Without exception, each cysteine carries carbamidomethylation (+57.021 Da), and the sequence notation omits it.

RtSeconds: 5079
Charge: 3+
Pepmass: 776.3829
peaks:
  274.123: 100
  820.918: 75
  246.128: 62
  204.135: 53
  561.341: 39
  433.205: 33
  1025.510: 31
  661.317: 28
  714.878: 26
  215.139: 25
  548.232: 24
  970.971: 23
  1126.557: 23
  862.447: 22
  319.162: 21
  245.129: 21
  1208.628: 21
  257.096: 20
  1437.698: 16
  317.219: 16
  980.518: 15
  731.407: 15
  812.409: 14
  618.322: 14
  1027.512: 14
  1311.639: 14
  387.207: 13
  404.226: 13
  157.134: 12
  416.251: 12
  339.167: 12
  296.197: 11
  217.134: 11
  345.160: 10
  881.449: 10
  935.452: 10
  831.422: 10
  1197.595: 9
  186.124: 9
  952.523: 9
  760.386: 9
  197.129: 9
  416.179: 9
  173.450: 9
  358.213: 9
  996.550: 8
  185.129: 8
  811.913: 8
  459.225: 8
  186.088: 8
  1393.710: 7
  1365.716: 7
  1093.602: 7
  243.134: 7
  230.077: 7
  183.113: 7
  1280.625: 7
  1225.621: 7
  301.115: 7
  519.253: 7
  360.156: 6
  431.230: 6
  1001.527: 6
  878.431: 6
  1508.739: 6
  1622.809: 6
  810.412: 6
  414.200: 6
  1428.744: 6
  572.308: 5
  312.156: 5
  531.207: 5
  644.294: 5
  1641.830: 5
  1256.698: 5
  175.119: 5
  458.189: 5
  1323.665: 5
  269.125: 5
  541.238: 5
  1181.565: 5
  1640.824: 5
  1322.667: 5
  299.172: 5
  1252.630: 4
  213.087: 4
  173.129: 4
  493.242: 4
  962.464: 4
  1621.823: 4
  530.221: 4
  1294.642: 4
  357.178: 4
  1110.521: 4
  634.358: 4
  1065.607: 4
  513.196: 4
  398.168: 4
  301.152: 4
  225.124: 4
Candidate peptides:
1. ICIANDPDGDRVGLAVLDNDGK (confidence 99%)
Theoretical neutral mass: 2326.1223 Da
Matched intensity: 55%
Organism: Fusobacterium nucleatum
Measured neutral mass: 2326.127 Da
Order not shown by the fragments: I1-C2, P7-D8, G9-D10, R11-V12, G13-L14, G21-K22
Marked peaks:
- internal-IA-28, 157.134
- internal-IA, 185.129
- internal-AN, 186.088
- y2-18, 186.124
- y2, 204.135
- internal-DP, 213.087
- internal-ND, 230.077
- a2, 246.128
- b2, 274.123
- internal-IAN, 299.172
- internal-AND, 301.115
- y3-18, 301.152
- y3, 319.162
- internal-CIA, 345.160
- b3, 387.207
- internal-ANDP, 398.168
- internal-IAND, 414.200
- y4-17, 416.179
- y4, 433.205
- internal-LDND, 458.189
- y5-18, 530.221
- y5-17, 531.207
- internal-PDGDR, 541.238
- y5, 548.232
- y6-17, 644.294
- y6, 661.317
- y14^2, 714.878
- y7, 760.386
- y16-18^2, 811.913
- y16-17^2, 812.409
- y16^2, 820.918
- y8, 831.422
- y17^2, 878.431
- b17-18^2, 881.449
- y18^2, 935.452
- y19-17^2, 962.464
- y19^2, 970.971
- y10, 1001.527
- y20^2, 1027.512
- y12, 1256.698
- y14, 1428.744
- y16-18, 1622.809
- y16, 1640.824
- y16 13C, 1641.830

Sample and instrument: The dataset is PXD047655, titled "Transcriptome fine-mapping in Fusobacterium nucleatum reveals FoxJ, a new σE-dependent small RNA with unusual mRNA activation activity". Sample source (organism): Fusobacterium nucleatum subsp. nucleatum ATCC 23726. Recorded for this sample: strain: ATCC 23726; material: cells; genome: NZ_CP028109.1. Enzyme: trypsin. Setup: Orbitrap Fusion, HCD.